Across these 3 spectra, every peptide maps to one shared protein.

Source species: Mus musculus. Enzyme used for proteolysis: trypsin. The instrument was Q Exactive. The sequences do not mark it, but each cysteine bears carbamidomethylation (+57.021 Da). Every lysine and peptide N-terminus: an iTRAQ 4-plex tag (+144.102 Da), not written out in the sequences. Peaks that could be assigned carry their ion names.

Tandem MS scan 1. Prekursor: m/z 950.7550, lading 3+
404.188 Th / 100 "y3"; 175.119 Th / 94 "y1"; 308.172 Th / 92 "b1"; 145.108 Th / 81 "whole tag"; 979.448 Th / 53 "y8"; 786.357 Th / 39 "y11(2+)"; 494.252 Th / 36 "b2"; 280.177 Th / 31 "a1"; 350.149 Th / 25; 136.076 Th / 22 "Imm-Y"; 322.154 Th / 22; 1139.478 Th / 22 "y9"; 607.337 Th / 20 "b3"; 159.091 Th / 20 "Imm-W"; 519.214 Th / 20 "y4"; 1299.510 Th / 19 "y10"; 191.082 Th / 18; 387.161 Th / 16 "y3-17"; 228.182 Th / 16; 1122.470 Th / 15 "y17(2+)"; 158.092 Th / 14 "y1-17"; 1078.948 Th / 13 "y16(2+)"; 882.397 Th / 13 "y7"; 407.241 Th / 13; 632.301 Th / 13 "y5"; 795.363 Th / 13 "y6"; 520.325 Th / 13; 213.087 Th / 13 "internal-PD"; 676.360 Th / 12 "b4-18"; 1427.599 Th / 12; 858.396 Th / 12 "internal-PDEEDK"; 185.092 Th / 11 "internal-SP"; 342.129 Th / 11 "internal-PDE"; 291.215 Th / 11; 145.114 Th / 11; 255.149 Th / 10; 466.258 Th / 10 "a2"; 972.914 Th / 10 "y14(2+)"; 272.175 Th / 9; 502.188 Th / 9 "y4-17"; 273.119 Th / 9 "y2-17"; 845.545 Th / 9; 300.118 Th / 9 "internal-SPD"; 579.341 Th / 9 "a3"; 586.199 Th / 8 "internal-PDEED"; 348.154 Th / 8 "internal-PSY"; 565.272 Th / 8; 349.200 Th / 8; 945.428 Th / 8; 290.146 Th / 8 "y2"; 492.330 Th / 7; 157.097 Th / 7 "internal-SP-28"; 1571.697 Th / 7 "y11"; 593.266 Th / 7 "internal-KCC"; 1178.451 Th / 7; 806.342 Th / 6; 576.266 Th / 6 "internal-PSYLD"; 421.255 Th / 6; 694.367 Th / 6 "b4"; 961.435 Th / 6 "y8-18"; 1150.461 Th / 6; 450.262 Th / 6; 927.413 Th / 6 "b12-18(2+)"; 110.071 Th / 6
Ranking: {"YWLSPDEEDKCCPSYLDNDR": 0.99}

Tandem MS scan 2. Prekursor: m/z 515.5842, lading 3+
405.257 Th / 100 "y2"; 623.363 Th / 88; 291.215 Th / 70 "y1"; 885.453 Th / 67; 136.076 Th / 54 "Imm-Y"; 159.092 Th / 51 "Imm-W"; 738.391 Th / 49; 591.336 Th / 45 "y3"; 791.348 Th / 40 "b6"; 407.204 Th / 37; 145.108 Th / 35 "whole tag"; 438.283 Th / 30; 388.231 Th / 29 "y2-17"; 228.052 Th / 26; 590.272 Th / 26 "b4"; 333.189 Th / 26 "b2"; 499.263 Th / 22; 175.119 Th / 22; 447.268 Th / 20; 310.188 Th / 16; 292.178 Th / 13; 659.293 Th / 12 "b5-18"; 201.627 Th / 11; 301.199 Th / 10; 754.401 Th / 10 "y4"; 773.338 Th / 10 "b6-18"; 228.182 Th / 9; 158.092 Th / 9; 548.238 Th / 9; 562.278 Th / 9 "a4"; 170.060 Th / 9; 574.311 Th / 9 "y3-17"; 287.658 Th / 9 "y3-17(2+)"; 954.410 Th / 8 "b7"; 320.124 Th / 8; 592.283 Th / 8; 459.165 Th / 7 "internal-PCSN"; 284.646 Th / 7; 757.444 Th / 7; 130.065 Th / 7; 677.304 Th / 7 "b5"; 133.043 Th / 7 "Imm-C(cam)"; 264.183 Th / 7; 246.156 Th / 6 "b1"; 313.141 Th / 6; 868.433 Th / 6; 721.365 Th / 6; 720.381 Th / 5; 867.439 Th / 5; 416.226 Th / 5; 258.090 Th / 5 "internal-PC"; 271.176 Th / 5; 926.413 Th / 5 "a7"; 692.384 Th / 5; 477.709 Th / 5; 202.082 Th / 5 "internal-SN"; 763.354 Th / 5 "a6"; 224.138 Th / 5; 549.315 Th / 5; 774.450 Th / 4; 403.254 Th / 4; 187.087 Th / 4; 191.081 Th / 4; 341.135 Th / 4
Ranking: {"TSPCSNYWNK": 0.99}

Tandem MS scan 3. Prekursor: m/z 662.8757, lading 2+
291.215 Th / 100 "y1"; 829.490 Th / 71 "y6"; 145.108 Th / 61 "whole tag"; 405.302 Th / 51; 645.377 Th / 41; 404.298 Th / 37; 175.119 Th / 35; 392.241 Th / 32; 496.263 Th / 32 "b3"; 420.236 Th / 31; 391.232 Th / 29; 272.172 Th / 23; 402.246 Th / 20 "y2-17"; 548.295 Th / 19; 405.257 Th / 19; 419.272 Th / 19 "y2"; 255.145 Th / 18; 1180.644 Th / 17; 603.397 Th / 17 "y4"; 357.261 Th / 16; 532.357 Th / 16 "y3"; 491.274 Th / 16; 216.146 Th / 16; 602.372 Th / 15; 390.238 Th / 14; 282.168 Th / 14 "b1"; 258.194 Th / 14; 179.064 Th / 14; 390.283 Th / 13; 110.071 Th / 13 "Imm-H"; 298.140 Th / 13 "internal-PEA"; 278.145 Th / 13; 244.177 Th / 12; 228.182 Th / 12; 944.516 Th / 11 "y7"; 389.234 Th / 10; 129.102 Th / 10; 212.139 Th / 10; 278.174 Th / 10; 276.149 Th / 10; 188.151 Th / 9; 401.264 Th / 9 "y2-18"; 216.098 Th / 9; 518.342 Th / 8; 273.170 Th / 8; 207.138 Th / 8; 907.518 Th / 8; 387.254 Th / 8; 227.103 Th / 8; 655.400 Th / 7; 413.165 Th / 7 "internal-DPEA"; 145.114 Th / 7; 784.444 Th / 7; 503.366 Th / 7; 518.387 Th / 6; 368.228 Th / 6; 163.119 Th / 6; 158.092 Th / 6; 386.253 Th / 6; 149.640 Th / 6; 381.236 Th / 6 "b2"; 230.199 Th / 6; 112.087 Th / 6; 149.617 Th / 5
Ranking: {"HVDPEALQK": 0.99}

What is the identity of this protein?
Sperm microtubule inner protein 6 (SPMIP6, Q2MH31).

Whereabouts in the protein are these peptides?
HVDPEALQK (54-62), YWLSPDEEDKCCPSYLDNDR (87-106), TSPCSNYWNK (112-121).

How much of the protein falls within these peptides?
15% of the sequence (39 out of 260 residues).